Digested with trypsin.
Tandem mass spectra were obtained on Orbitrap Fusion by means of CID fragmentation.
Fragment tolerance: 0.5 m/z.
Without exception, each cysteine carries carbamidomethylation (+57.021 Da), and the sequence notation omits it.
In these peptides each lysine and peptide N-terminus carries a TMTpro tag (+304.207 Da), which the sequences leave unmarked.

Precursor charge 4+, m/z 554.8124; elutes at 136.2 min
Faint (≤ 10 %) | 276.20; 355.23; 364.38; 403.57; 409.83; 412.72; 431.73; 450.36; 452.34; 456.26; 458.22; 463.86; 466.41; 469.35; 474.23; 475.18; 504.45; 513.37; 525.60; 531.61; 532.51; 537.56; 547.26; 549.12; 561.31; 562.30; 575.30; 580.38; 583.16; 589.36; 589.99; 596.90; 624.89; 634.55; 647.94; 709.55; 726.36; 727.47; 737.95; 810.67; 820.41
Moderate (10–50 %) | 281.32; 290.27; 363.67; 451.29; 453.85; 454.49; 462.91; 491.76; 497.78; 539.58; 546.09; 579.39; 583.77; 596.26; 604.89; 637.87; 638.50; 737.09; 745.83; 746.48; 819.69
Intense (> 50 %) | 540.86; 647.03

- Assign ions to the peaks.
  451.29 [y1], 579.39 [y2], 290.27 [y2²⁺], 726.36 [y3], 363.67 [y3²⁺], 462.91 [y5²⁺], 647.03 [b9²⁺], 745.83 [b11²⁺], 819.69 [b12²⁺], 637.87 [b9-H2O²⁺], 737.09 [b11-H2O²⁺], 596.26 [b3-H2O or b8²⁺], 452.34 [y1 13C], 580.38 [y2 13C]

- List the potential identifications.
  DHGGFLFITPTFQK - very high, 99%

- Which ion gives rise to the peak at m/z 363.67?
  The signal at m/z 363.67 is annotated y3²⁺: the last 3 residues (FQK), charge 2+.

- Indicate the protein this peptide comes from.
  Zinc finger FYVE domain-containing protein 16 (ZFYVE16, Q7Z3T8), residues 1148 to 1161.

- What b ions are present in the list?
  b9, b11 and b12.